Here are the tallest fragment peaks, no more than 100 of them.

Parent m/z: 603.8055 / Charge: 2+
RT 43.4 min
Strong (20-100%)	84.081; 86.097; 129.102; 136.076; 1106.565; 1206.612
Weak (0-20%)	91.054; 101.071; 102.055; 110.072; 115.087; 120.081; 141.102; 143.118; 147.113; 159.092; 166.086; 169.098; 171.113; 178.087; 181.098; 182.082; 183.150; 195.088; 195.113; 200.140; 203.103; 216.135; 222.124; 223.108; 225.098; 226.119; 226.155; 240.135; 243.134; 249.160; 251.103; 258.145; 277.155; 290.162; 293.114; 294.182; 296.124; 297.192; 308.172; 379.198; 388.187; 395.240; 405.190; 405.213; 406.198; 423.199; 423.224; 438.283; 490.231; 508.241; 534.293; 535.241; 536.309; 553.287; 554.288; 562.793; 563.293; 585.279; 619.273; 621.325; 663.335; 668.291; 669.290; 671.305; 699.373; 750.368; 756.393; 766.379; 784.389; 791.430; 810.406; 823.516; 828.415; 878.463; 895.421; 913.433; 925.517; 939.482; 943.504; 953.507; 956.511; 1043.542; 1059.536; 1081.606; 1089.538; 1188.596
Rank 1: YSKEYIEKF, probability 0.99
Modifications: none; Calculated monoisotopic mass: 1205.5968 Da; Error: -0.3 ppm; Cleavages seen: 8 of 8; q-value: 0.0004; Protein match: Phosphatidylinositol 3-kinase regulatory subunit alpha (PIK3R1, P27986); Residues: 504-512; Species: Homo sapiens
Identified fragments:
y1: 166.086
y2: 294.182
y3: 423.224
y4: 536.309
y5: 699.373
y6: 828.415
y7: 956.511
y8: 1043.542
b2: 251.103
b3: 379.198
b4: 508.241
b5: 671.305
b6: 784.389
b7: 913.433
y2-NH3: 277.155
y3-H2O: 405.213
y3-NH3: 406.198
y6-H2O: 810.406
y7-NH3: 939.482
b4-H2O: 490.231
b6-H2O: 766.379
b7-H2O: 895.421
a2: 223.108
a6: 756.393
prec: 1206.612
internal-KEYI: 534.293
internal-EYIE: 535.241
imm. K-NH3: 84.081
imm. L/I: 86.097
imm. E: 102.055
imm. F: 120.081
imm. Y: 136.076

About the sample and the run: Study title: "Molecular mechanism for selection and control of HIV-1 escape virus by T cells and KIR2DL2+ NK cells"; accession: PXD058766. The study's record names Homo sapiens and Human immunodeficiency virus 1. The sample: strain: CD4.221-C*12:02; material: B lymphoblastoid cells; treatment: HIV-1 NL4-3 PolV472A infection; genotype: virus Pol V472A mutant; time: 3 days post infection; extract: HLA class I peptides (W6/32 immunoprecipitation); fraction: even fraction pool. The peptides went into the measurement without being digested by a protease. Measured on Q Exactive HF.